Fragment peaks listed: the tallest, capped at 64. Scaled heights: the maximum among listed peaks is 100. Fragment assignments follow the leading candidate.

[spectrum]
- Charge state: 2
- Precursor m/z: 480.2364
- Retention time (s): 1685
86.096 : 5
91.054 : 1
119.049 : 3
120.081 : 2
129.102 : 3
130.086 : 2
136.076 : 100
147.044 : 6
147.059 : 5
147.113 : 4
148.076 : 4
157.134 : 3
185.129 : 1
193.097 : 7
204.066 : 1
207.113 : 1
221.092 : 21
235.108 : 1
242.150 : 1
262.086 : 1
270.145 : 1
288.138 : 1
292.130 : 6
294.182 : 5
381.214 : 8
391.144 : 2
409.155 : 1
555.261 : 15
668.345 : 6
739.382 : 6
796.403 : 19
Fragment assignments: {"y1 +K": 147.113, "y2 +F": 294.182, "y3 +S": 381.214, "y4 +C[+71.0371]": 555.261, "y5 +I": 668.345, "y6 +A": 739.382, "y7 +G": 796.403, "b2 +YG": 221.092, "b3 +A": 292.130, "y1-H2O": 129.102, "y1-NH3": 130.086, "a2": 193.097, "AI-CO internal": 157.134, "AI internal": 185.129, "SF-CO internal": 207.113, "SF internal": 235.108, "GAI internal": 242.150, "C[+71.0371]S internal": 262.086, "IC[+71.0371] internal": 288.138, "C[+71.0371]SF-H2O internal": 391.144, "C[+71.0371]SF internal": 409.155, "immonium L/I": 86.096, "immonium F": 120.081, "immonium Y": 136.076}
Candidate: YGAIC[+71.0371]SFK
Confidence: probable, 90%
PTMs: propionamide on C5 | Intensity explained: 91% | Cleavages seen: 7 of 7 | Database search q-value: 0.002 | Order taken from the database: none

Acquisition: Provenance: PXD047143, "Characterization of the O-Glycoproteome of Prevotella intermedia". The sample was taken from Prevotella intermedia ATCC 25611 = DSM 20706. Protease for the digest: trypsin. Which instrument? Orbitrap Fusion Lumos.